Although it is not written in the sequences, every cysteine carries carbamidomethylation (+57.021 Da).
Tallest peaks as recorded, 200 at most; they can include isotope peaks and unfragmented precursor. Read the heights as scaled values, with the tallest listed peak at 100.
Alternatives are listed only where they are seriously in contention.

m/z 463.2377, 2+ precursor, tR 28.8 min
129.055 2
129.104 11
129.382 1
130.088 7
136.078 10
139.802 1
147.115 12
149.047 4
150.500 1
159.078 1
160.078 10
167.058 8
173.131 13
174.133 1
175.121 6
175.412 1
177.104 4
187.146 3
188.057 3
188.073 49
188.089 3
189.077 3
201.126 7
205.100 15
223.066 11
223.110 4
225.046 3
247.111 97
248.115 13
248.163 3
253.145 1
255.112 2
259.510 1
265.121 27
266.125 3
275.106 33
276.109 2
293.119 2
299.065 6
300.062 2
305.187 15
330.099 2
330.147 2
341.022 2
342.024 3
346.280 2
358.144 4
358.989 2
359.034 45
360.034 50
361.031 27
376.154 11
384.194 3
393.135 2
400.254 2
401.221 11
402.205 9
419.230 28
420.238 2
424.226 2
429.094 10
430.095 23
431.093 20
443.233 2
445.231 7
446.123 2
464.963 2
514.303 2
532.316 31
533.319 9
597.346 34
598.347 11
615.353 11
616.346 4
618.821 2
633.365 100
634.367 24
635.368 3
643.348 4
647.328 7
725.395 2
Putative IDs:
  [Acetyl]-SYTLNGTK, very high, 99%
Modified residues: acetylation on the N-terminus
Calculated mass: 924.4553 Da
Matched intensity: 39%
Backbone bonds with an ion: 6 of 7
Protein match: Glutaryl-CoA dehydrogenase, mitochondrial (GCDH, Q92947)
Order not fixed by the main ion series: S1-Y2
What each peak is: 633.365 -> y6, 275.106 -> b2-H2O, 532.316 -> y5, 419.230 -> y4, 265.121 -> a2, 634.367 -> y6 isotope, 305.187 -> y3, 147.115 -> y1, 401.221 -> y4-H2O, 129.104 -> y1-H2O, 615.353 -> y6-H2O, 376.154 -> b3-H2O, 136.078 -> imm(Y), 533.319 -> y5 isotope, 402.205 -> y4-NH3, 130.088 -> y1-NH3, 635.368 -> y6 2nd isotope, 266.125 -> a2 isotope, 248.163 -> y2, 276.109 -> b2-H2O isotope, 514.303 -> y5-H2O, 293.119 -> b2

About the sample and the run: The sample originates from Homo sapiens. Enzymatic digestion was performed using trypsin. Ion dissociation was performed by HCD.